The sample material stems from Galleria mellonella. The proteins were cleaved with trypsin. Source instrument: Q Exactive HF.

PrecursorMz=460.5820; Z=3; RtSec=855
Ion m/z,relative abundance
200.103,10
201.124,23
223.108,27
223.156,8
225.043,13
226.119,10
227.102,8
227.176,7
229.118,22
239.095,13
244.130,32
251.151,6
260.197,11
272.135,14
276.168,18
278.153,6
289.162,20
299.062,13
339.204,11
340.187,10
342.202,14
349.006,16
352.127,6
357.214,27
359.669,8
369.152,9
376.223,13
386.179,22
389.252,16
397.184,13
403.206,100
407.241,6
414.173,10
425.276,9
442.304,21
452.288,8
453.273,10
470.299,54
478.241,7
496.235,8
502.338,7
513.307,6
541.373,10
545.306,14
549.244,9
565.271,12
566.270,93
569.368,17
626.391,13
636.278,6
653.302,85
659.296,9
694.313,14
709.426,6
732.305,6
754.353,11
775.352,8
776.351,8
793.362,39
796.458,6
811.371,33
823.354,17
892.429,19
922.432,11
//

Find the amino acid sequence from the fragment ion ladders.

The neutral mass is 1378.724 Da for the 3+ precursor at m/z 460.5820.

For the y series, read from the C-terminus and start from water plus a proton (19.018):
y2 289.162: +270.144 = a gap consistent with N + R
y3 403.206: +114.044 = N
y4 566.270: +163.064 = Y
y5 653.302: +87.032 = S
y6 754.353: +101.051 = T
y7 811.371: +57.018 = G
Between the last y ion and the whole peptide (MH+): 568.36 = a gap that this step does not resolve

From a start of one proton (1.007), the b ions read from the N-terminal end:
b2 244.130: +243.123 = a gap consistent with D + K, or R + S
b3 357.214: +113.084 = L/I
b4 470.299: +113.085 = L/I
b5 569.368: +99.069 = V
b6 626.391: +57.023 = G

So far the sequence reads {243.123}LLVGTSYN{270.144}, with masses in place of the unread parts. Each L may be isoleucine.

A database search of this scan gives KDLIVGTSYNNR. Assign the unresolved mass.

KD accounts for the 243.123 gap (calc. 243.122).
NR accounts for the 270.144 gap (calc. 270.144).
Peptide mass: 1378.720 Da (calculated).

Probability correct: 99%
Peaks accounted for: int DL-CO = 201.124; b2-H2O = 226.119; b2-NH3 = 227.102; int LI = 227.176; int DL = 229.118; b2 = 244.130; y2-NH3 = 272.135; y2 = 289.162; b3-H2O = 339.204; b3-NH3 = 340.187; int DLI = 342.202; b3 = 357.214; y3-NH3 = 386.179; y7-H2O++ = 397.184; y3 = 403.206; a4 = 442.304; b4-H2O = 452.288; b4-NH3 = 453.273; b4 = 470.299; a5 = 541.373; y4-NH3 = 549.244; y4 = 566.270; b5 = 569.368; b6 = 626.391; y5-NH3 = 636.278; y5 = 653.302; b7-H2O = 709.426; y6 = 754.353; y7-H2O = 793.362; b8-H2O = 796.458; y7 = 811.371; y8-H2O = 892.429